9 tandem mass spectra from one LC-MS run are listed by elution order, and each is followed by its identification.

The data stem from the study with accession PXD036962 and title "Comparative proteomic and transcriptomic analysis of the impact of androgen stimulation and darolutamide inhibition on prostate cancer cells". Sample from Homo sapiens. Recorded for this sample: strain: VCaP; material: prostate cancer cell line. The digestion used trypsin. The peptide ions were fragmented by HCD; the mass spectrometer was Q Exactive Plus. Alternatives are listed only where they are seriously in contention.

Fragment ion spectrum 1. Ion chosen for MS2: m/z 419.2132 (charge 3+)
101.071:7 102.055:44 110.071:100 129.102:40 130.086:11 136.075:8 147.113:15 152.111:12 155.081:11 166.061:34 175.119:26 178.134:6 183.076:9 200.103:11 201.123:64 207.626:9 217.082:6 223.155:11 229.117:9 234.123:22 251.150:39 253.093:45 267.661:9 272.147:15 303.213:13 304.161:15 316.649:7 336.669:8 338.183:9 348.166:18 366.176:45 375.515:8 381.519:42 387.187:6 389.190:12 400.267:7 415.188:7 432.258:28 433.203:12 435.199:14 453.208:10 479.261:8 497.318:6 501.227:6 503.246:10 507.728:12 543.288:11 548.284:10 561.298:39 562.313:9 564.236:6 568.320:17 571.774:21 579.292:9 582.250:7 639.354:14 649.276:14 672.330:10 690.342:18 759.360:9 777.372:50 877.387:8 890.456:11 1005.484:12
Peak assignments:
* 102.055 = imm E
* 110.071 = imm H
* 129.102 = y1-18
* 130.086 = y1-17
* 147.113 = y1
* 152.111 = y2(2+)
* 201.123 = IS internal
* 207.626 = y3-18(2+)
* 217.082 = SE internal
* 223.155 = a2
* 229.117 = DI internal
* 251.150 = b2
* 253.093 = HD internal
* 272.147 = y4-18(2+)
* 303.213 = y2
* 336.669 = y5-18(2+)
* 338.183 = a3
* 366.176 = b3
* 381.519 = y9(3+)
* 389.190 = y6(2+)
* 432.258 = y3
* 453.208 = HDIS internal
* 479.261 = b4
* 503.246 = y8(2+)
* 543.288 = y4-18
* 548.284 = b5-18
* 561.298 = y4
* 571.774 = y9(2+)
* 672.330 = y5-18
* 690.342 = y5
* 759.360 = y6-18
* 777.372 = y6
* 890.456 = y7
* 1005.484 = y8
Rank 1: IHDISEEERK (confident, 99%)
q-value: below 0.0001
Precursor neutral mass: 1254.618 Da

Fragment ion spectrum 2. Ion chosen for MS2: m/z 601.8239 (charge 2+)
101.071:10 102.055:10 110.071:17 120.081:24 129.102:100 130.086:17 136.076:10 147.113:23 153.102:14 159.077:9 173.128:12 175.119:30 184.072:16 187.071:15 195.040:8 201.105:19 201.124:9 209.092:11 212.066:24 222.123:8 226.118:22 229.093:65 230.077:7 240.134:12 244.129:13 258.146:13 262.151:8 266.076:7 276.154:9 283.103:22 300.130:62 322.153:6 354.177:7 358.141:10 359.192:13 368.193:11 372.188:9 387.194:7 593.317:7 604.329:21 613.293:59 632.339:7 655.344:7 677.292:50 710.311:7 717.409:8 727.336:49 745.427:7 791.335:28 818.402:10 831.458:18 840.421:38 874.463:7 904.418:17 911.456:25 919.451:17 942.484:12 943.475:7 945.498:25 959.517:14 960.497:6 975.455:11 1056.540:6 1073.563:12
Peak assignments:
* 101.071 = imm Q
* 102.055 = imm E
* 129.102 = y1-18
* 130.086 = y1-17
* 147.113 = y1
* 226.118 = b2-18
* 244.129 = b2
* 258.146 = y2-18
* 276.154 = y2
* 354.177 = b3-18
* 372.188 = b3
* 593.317 = parent-17(2+)
* 604.329 = y5
* 717.409 = y6
* 831.458 = y7
* 942.484 = y8-17
* 959.517 = y8
* 1056.540 = b9
Rank 1: DKQNISQLEK (confident, 99%)
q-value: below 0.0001
Precursor neutral mass: 1201.633 Da
Probably mixed in: NNALNPEEM[Oxidation]R/2 at m/z 602.28, with y1 175.119, b2 229.093, b3 300.130, y2 322.153, y5 677.292, y6 791.335, y7 904.418, y8 975.455

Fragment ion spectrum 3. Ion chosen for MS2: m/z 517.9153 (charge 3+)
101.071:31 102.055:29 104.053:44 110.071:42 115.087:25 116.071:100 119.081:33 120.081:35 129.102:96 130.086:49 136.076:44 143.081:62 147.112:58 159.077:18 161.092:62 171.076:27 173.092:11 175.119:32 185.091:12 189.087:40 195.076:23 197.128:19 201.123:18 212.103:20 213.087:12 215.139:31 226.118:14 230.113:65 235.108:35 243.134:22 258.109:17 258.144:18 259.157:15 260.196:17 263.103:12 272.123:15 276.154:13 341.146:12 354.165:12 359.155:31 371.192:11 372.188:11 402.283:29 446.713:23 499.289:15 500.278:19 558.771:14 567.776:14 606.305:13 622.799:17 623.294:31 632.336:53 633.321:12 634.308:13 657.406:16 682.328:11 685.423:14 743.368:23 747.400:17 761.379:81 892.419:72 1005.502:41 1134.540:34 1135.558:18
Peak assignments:
* 101.071 = imm Q
* 102.055 = imm E
* 104.053 = imm M
* 129.102 = y1-18
* 130.086 = y1-17
* 147.112 = y1
* 161.092 = a2
* 171.076 = b2-18
* 189.087 = b2
* 212.103 = TQ-18 internal
* 215.139 = EL-28 internal
* 230.113 = TQ internal
* 243.134 = EL internal
* 258.109 = QE internal
* 259.157 = y4(2+)
* 272.123 = b3-18
* 341.146 = TQE-18 internal
* 359.155 = TQE internal
* 371.192 = QEL internal
* 372.188 = y6-18(2+)
* 402.283 = y3
* 446.713 = y7(2+)
* 500.278 = y4-17
* 558.771 = y9-18(2+)
* 567.776 = y9(2+)
* 622.799 = y10-18(2+)
* 623.294 = y10-17(2+)
* 632.336 = y5
* 682.328 = y11(2+)
* 743.368 = y6-18
* 761.379 = y6
* 892.419 = y7
* 1005.502 = y8
* 1134.540 = y9
Rank 1: STTQELMEDDRVK (confident, 99%)
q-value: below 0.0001
Precursor neutral mass: 1550.724 Da

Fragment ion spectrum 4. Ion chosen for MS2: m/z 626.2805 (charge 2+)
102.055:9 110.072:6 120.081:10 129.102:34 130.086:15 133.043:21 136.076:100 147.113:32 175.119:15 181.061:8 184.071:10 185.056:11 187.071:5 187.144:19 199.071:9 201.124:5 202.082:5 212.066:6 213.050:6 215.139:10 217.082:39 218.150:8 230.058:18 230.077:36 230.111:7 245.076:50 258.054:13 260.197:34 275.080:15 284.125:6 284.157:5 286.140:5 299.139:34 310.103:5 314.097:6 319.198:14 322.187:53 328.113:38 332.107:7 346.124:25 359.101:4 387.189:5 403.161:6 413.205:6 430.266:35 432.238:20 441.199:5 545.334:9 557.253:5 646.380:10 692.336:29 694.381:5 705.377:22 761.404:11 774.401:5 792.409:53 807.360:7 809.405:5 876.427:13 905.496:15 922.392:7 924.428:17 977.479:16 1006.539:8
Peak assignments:
* 129.102 = y1-18
* 130.086 = y1-17
* 133.043 = a1
* 147.113 = y1
* 258.054 = b2-17
* 260.197 = y2
* 275.080 = b2
* 359.101 = b3-17
* 545.334 = y5
* 646.380 = y6
* 761.404 = y7
* 876.427 = y8
* 977.479 = y9
Rank 1: C[Carbamidomethyl]NTDDTIGDLK (confident, 99%)
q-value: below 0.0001
Precursor neutral mass: 1250.546 Da
Probably mixed in: DETLSGSELTAK/2 at m/z 625.81, with y2 218.150, b2 245.076, y3 319.198, b3 346.124, y7 705.377, y8 792.409, y9 905.496, y10 1006.539

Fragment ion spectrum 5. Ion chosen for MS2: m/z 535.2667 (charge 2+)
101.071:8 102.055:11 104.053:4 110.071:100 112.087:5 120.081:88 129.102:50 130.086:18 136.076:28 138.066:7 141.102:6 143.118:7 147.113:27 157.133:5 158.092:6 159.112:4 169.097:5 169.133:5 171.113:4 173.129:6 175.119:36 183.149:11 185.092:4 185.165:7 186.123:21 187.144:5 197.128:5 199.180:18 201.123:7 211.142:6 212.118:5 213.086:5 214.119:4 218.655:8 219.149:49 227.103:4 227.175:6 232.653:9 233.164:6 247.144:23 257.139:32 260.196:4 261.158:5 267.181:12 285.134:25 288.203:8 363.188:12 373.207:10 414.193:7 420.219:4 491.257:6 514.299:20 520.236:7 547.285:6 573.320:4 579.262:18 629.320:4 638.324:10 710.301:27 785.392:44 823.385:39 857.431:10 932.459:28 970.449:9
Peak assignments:
* 102.055 = imm E
* 104.053 = imm M
* 120.081 = imm F
* 129.102 = y1-18
* 130.086 = y1-17
* 147.113 = y1
* 219.149 = a2
* 247.144 = b2
* 363.188 = y3
* 579.262 = y5
* 710.301 = y6
* 823.385 = y7
* 970.449 = y8
Rank 1: VFLMSESEK (probable, 90%); or HFFTSFGAR (unlikely, 5%)
Precursor neutral mass: 1068.519 Da

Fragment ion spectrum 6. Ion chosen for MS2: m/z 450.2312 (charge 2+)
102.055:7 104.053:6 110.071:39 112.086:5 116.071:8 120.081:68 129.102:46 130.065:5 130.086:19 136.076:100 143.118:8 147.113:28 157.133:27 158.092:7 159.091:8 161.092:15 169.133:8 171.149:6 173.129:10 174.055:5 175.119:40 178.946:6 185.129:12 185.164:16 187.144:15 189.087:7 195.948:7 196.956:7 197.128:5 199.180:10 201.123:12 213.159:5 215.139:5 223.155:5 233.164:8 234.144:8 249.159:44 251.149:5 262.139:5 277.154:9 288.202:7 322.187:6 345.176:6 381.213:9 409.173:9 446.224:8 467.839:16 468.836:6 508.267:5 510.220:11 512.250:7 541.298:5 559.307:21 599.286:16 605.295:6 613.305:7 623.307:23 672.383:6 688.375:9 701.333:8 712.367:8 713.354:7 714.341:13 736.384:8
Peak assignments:
* 104.053 = imm M
* 129.102 = y1-18
* 130.086 = y1-17
* 136.076 = imm Y
* 147.113 = y1
* 249.159 = a2
* 262.139 = y2
* 277.154 = b2
* 345.176 = y3-64
* 409.173 = y3
* 446.224 = y4-64
* 510.220 = y4
* 559.307 = y5-64
* 605.295 = y5-18
* 623.307 = y5
* 736.384 = y6
Rank 1: YLLTM[Oxidation]DK (confident, 99%)
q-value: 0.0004
Precursor neutral mass: 898.448 Da
Probably mixed in: TSLSMFSK/2 at m/z 450.73, with b2 189.087, y2 234.144, y3 381.213, y4 512.250, y5 599.286, y6 712.367

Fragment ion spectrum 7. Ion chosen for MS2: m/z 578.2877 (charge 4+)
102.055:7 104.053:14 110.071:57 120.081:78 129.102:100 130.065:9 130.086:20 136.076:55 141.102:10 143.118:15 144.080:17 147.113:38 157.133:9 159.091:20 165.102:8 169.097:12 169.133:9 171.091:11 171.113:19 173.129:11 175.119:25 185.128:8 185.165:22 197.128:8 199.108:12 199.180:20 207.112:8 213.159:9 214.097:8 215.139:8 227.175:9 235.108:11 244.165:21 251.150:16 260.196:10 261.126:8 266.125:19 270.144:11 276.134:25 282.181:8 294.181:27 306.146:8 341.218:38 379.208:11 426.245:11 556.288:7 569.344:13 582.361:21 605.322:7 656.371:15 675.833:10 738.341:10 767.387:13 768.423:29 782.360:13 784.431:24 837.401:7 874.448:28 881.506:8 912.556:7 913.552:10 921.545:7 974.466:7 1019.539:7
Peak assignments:
* 102.055 = imm E
* 104.053 = imm M
* 110.071 = imm H
* 120.081 = imm F
* 129.102 = y1-18
* 130.086 = y1-17
* 136.076 = imm Y
* 147.113 = y1
* 171.113 = y3(2+)
* 244.165 = y2
* 251.150 = b2
* 266.125 = AGH internal
* 306.146 = TGF internal
* 341.218 = y3
* 379.208 = IAGH internal
* 837.401 = b16-18(2+)
* 874.448 = y8
Rank 1: LHENYNSSIAGHIPTGFMPPK (probable, 90%)
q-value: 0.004
Precursor neutral mass: 2309.122 Da

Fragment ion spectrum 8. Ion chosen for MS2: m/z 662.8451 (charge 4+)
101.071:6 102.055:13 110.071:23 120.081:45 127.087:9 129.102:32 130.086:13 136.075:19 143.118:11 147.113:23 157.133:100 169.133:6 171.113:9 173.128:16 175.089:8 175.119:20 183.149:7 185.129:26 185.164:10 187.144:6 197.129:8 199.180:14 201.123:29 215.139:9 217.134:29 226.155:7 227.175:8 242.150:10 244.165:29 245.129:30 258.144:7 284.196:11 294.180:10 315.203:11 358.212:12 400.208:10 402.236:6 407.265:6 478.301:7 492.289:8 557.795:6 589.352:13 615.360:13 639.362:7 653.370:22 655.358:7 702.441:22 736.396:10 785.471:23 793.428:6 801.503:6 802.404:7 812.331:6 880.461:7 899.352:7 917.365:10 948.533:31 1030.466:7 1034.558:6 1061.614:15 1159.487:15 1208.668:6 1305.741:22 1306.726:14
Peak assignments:
* 102.055 = imm E
* 110.071 = imm H
* 120.081 = imm F
* 129.102 = y1-18
* 130.086 = y1-17
* 136.075 = imm Y
* 143.118 = LG-28 internal
* 147.113 = y1
* 157.133 = a2
* 171.113 = LG internal
* 173.128 = SL-28 internal
* 185.129 = b2
* 201.123 = SL internal
* 217.134 = PF-28 internal
* 242.150 = b3
* 245.129 = PF internal
* 294.180 = y2
* 358.212 = PFL internal
* 407.265 = y3
* 478.301 = y4
* 615.360 = y5
* 653.370 = y11(2+)
* 785.471 = y7
* 948.533 = y8
* 1061.614 = y9
* 1208.668 = y10
* 1305.741 = y11
Rank 1: ALGTASHSMSASLEPFLYGLHALFK (confident, 99%)
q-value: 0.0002
Precursor neutral mass: 2647.351 Da

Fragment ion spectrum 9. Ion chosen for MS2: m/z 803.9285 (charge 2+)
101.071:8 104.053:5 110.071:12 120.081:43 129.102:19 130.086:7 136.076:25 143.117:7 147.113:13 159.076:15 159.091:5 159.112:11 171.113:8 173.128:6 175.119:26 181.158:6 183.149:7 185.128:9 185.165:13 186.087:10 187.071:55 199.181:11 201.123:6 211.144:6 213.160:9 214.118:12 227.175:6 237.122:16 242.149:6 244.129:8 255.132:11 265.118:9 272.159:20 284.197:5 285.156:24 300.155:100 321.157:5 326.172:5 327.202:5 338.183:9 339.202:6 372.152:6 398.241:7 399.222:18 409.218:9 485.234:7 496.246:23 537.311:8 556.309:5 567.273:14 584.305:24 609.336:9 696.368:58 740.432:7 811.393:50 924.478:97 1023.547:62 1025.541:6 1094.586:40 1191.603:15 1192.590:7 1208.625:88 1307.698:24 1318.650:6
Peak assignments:
* 136.076 = imm Y
* 143.117 = AV-28 internal
* 159.076 = a2
* 171.113 = AV internal
* 173.128 = SL-28 internal
* 175.119 = y1
* 185.128 = AL internal
* 185.165 = LV-28 internal
* 186.087 = NA internal
* 187.071 = b2
* 201.123 = SL internal
* 213.160 = LV internal
* 214.118 = VN internal
* 272.159 = a3
* 284.197 = ALV internal
* 285.156 = VNA internal
* 300.155 = b3
* 321.157 = y2-17
* 327.202 = LVN internal
* 338.183 = y2
* 398.241 = ALVN internal
* 399.222 = b4
* 409.218 = y3
* 496.246 = y4
* 556.309 = a6
* 567.273 = b6-17
* 584.305 = b6
* 609.336 = y5
* 696.368 = y6
* 811.393 = y7
* 924.478 = y8
* 1023.547 = y9
* 1094.586 = y10
* 1191.603 = y11-17
* 1208.625 = y11
* 1307.698 = y12
Rank 1: DALVNAVIDSLSAYR (confident, 99%)
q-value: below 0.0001
Precursor neutral mass: 1605.842 Da